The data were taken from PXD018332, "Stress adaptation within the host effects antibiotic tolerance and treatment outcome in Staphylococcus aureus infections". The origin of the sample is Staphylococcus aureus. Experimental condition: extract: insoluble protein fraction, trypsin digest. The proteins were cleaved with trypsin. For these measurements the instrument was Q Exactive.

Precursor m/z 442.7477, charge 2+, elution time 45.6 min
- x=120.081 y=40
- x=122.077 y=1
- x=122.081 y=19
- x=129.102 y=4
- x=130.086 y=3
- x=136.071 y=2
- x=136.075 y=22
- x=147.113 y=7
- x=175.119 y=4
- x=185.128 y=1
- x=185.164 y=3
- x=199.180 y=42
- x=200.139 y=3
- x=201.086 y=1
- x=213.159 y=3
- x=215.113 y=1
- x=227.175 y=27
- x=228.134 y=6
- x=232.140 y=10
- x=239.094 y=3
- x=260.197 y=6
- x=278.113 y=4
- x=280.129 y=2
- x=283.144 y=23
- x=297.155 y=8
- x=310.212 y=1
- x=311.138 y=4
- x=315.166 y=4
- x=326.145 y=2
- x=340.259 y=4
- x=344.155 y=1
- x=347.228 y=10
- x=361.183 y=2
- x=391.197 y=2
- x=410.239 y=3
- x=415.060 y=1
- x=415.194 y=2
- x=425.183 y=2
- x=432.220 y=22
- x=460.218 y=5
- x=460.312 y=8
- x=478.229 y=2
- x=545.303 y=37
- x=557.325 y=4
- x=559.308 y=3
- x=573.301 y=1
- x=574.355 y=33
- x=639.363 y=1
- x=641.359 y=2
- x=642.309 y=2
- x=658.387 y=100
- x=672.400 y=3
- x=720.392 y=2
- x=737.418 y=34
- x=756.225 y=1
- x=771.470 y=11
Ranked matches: {"FYNLSIK": "99%"}
Elemental formula: C43H65N9O11
Calculated mass: 883.4804 Da
Mass error: +0.6 ppm
Share of listed intensity explained: 39%
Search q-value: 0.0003
Peak assignments: 147.113 y1; 260.197 y2; 347.228 y3; 460.312 y4; 574.355 y5; 737.418 y6; 311.138 b2; 425.183 b3; 129.102 y1-18; 130.086 y1-17; 557.325 y5-17; 720.392 y6-17; 283.144 a2; 297.155 int NLS-18; 315.166 int NLS; 391.197 int YNL; 478.229 int YNLS; 120.081 imm F; 136.075 imm Y